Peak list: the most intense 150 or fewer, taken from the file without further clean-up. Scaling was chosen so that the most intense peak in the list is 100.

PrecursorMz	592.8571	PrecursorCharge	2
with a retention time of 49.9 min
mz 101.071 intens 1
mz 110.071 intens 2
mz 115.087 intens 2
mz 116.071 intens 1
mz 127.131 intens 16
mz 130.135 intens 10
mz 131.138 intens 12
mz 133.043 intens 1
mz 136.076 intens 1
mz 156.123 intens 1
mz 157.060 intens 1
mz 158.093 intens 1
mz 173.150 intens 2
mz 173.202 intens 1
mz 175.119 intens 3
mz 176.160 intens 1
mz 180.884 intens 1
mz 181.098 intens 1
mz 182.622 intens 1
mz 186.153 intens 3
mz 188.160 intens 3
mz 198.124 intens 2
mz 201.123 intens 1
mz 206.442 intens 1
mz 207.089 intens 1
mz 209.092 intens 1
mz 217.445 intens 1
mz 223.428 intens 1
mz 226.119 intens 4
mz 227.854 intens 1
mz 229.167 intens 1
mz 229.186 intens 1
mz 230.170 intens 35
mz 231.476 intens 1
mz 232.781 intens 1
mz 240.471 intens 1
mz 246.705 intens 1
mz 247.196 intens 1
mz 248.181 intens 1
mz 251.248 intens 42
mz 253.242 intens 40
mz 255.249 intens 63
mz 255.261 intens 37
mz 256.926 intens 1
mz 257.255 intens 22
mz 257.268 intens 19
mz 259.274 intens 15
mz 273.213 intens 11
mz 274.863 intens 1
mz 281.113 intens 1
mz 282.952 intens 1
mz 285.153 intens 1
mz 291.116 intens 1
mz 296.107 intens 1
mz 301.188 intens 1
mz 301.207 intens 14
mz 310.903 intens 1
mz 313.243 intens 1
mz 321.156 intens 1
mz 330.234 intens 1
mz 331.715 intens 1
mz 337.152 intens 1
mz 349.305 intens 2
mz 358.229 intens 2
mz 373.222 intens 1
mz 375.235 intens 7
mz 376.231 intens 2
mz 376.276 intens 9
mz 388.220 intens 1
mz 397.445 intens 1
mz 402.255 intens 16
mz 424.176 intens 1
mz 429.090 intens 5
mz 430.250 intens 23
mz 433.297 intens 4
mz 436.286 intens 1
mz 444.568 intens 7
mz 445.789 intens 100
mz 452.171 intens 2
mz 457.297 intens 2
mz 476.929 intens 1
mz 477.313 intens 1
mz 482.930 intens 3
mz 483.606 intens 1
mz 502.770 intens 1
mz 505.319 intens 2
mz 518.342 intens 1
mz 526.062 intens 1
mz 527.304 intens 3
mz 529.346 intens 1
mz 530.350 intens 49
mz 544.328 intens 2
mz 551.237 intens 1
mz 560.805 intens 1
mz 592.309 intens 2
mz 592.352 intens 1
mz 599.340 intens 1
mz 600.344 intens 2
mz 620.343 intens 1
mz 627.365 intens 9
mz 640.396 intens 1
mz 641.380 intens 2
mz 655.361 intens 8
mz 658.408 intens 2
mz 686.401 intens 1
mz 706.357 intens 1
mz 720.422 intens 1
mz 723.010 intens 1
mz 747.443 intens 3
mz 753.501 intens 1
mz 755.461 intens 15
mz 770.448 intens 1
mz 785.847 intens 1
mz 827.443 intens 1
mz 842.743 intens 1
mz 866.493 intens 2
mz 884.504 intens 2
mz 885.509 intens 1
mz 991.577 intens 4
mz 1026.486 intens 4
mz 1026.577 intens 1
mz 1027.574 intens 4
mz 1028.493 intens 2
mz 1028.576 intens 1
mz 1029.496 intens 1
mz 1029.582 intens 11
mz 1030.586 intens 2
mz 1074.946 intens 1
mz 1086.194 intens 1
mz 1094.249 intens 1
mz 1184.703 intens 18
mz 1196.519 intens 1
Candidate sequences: {"[TMT6plex]-AEPQPGK[TMT6plex]": "high"}
PTMs: a TMT 6/10/11-plex tag on the N-terminus and a TMT 6/10/11-plex tag on K7
Chemical formula: C47[13C]8H91N11[15N]2O15
Error: +2.5 ppm
Intensity explained: 35%
Backbone bonds with an ion: 6 of 6
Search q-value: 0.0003
Neutral mass: 1183.700 Da
Annotation: 101.071 -> imm(Q) | 127.131 -> reporter | 130.135 -> reporter | 131.138 -> reporter | 230.170 -> whole tag | 273.213 -> a1 | 301.207 -> b1 | 376.276 -> y1 | 402.255 -> a2 | 430.250 -> b2 | 433.297 -> y2 | 527.304 -> b3 | 530.350 -> y3 | 627.365 -> a4 | 640.396 -> y4-H2O | 641.380 -> y4-NH3 | 655.361 -> b4 | 658.408 -> y4 | 755.461 -> y5 | 866.493 -> y6-H2O | 884.504 -> y6 | 885.509 -> y6 iso1 | 1184.703 -> precursor

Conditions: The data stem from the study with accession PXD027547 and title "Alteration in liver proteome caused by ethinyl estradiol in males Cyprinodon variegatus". The material is from Cyprinodon variegatus. Conditions of this sample: run type: fraction series; material: liver; sex: male; TMT mix: 5 ethinyl estradiol 100 ng/L pools and 5 solvent control (DMSO) pools; time: 7 days exposure. For digestion, trypsin was used. Instrument = LTQ Orbitrap Elite.